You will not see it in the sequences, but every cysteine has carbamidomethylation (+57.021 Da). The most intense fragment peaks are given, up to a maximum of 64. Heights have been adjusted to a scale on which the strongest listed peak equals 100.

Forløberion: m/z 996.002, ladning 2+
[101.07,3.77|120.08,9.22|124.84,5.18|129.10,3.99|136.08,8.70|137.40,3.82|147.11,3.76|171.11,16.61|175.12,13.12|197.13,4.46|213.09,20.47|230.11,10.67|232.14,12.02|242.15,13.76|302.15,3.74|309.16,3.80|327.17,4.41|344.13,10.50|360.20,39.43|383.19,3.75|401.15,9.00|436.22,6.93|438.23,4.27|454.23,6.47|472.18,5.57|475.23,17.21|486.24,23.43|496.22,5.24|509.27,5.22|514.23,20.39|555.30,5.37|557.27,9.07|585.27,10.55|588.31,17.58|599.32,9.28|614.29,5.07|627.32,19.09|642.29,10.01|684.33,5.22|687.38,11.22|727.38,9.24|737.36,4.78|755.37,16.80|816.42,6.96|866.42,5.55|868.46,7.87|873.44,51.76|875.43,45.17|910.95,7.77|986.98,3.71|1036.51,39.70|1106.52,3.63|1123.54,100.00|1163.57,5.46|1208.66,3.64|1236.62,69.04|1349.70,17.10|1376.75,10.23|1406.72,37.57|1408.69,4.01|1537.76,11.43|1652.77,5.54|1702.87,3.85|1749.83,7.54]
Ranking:
1. LGAPDMGLLSYGEVLDQGR | 0.99
Monoisotopic mass: 1989.9830 Da
Share of listed intensity explained: 82%
Cleavages seen: 16 of 18
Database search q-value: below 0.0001
Peaks accounted for: {"101.07": "Q immonium", "136.08": "Y immonium", "171.11": "b2", "175.12": "y1", "213.09": "int. PD", "232.14": "y2", "242.15": "b3", "302.15": "int. MGL", "344.13": "int. PDM", "360.20": "y3", "401.15": "int. PDMG", "436.22": "b5-18", "454.23": "b5", "475.23": "y4", "514.23": "int. PDMGL", "557.27": "a6", "585.27": "b6", "588.31": "y5", "614.29": "a7", "627.32": "int. PDMGLL", "642.29": "b7", "687.38": "y6", "727.38": "a8", "737.36": "b8-18", "755.37": "b8", "816.42": "y7", "866.42": "y16-18^2+", "868.46": "b9", "873.44": "y8", "875.43": "y16^2+", "910.95": "y17^2+", "986.98": "precursor-18^2+", "1036.51": "y9", "1106.52": "y10-17", "1123.54": "y10", "1236.62": "y11", "1349.70": "y12", "1406.72": "y13", "1537.76": "y14"}

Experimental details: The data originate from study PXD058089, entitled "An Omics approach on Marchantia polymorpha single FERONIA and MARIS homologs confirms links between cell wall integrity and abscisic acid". Sample origin: Marchantia polymorpha. Conditions of this sample: run type: fraction series; material: thallus with rhizoids; pooled conditions: Tak-1, Tak-2, Mpfer-1, Mpmri-1; extract: strong cation exchange fractionation; fraction: SCX fraction 8. Proteins were cut into peptides with trypsin. The spectra come from Q Exactive Plus, and fragmentation was by HCD.